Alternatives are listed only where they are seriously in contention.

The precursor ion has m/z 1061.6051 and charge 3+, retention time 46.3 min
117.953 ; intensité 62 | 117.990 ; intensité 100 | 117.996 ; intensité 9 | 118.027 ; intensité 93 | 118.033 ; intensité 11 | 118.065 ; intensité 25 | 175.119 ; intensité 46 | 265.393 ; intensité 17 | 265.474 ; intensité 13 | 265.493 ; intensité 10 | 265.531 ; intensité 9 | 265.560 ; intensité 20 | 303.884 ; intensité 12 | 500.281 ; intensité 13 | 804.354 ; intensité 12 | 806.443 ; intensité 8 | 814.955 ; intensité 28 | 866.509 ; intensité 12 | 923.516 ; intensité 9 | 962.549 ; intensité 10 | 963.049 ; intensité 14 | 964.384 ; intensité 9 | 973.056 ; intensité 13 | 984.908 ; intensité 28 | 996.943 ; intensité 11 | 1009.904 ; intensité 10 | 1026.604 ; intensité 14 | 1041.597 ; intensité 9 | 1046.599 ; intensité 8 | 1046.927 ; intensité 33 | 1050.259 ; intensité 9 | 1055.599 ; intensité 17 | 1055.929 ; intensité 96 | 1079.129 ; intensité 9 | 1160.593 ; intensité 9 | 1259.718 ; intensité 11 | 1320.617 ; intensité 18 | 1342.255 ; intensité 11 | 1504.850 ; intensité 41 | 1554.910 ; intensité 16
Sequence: TELSFALVNRKPVVPGHVLVC(cam)PLRPVER (90%)
Molecular formula: C144H240N42O37S | Precursor error: +0.8 ppm | Bond coverage: 10 of 27 | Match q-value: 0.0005 | Source protein: Bis(5'-adenosyl)-triphosphatase (FHIT, P49789) | Precursor neutral mass: 3181.793 Da | Residues whose order the peaks leave open: T1-E2, L3-R10, P12-V14, P15-H17, L19-V20, P22-R24, P25-E27
Interpreted peaks: [(175.12, "y1"), (500.28, "y4"), (806.44, "y14-17^2"), (814.96, "y14^2"), (866.51, "y7"), (923.52, "b17^2"), (962.55, "y17^2"), (963.05, "y17^2+i"), (973.06, "b18^2"), (984.91, "y26^3"), (1026.60, "y18^2"), (1055.60, "parent-18^3"), (1055.93, "parent-17^3"), (1079.13, "b20^2"), (1259.72, "b11"), (1342.26, "b24^2"), (1504.85, "b27^2"), (1554.91, "b14")]
Likely also present: GFLTERDDILC(cam)PDC(cam)GKDI (2+), giving y7 804.35, y8 964.38, b10 1160.59, b11 1320.62

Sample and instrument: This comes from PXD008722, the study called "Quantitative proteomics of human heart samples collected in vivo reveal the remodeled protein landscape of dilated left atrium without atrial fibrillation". Sample origin: Homo sapiens. The sample: material: right atrium biopsy; clinical group: mitral valve regurgitation; fraction: 6. The proteins were cleaved with trypsin. MS2 spectra: HCD, acquired on Q Exactive.